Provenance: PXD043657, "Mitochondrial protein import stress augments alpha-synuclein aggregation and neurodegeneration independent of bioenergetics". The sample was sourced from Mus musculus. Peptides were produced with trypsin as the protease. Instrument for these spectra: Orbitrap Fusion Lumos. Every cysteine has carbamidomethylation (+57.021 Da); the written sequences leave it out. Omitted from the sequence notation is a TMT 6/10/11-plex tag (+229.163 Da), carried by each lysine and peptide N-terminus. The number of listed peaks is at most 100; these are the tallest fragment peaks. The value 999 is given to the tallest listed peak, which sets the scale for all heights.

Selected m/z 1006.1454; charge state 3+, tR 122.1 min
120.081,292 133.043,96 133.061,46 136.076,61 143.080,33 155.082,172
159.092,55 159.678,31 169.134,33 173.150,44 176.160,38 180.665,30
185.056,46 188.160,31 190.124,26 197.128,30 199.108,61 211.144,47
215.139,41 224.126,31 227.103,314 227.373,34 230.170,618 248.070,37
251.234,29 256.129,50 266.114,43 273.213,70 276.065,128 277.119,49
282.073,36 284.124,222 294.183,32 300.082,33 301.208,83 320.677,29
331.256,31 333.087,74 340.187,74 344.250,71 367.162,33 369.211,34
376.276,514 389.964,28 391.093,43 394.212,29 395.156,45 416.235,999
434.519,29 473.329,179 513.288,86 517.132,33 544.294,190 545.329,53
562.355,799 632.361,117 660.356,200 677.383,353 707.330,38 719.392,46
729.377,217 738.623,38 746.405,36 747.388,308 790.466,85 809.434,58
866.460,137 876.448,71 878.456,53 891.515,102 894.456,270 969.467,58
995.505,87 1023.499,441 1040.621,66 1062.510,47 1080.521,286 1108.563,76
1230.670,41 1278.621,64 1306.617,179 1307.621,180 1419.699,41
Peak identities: 120.081 = imm(F), 133.043 = imm(C(cam)), 155.082 = internal GP, 159.092 = imm(W), 197.128 = internal TI-H2O, 199.108 = internal PE-CO, 215.139 = internal TI, 227.103 = internal PE, 230.170 = intact tag, 248.070 = internal DC-CO, 266.114 = internal EGP-H2O, 273.213 = a1, 276.065 = internal DC, 277.119 = internal FE, 284.124 = internal EGP, 301.208 = b1, 333.087 = internal CDG, 340.187 = internal PEI, 376.276 = y1, 391.093 = internal DCD, 416.235 = b2, 513.288 = b3, 545.329 = y2-NH3, 562.355 = y2, 632.361 = a4, 660.356 = b4, 677.383 = y3, 719.392 = a5, 729.377 = b5-H2O, 747.388 = b5, 790.466 = y4, 866.460 = a6, 876.448 = b6-H2O, 891.515 = y5, 894.456 = b6, 995.505 = a7, 1023.499 = b7, 1062.510 = b8-H2O, 1080.521 = b8, 1108.563 = y7, 1278.621 = a10, 1306.617 = b10, 1307.621 = b10+i, 1419.699 = b11
Match: ADPFSFEGPEIVDCDGCTIDWK
Match probability: 99%
Modified residues: only the fixed ones
Precursor mass error: +3.6 ppm
Matched intensity: 82%
Cleavages seen: 16 of 21
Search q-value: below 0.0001
Protein match: Nucleosome assembly protein 1-like 4 (Nap1l4, Q78ZA7)
Location: 234-255
Species: Mus musculus
Observed mass: 3015.414 Da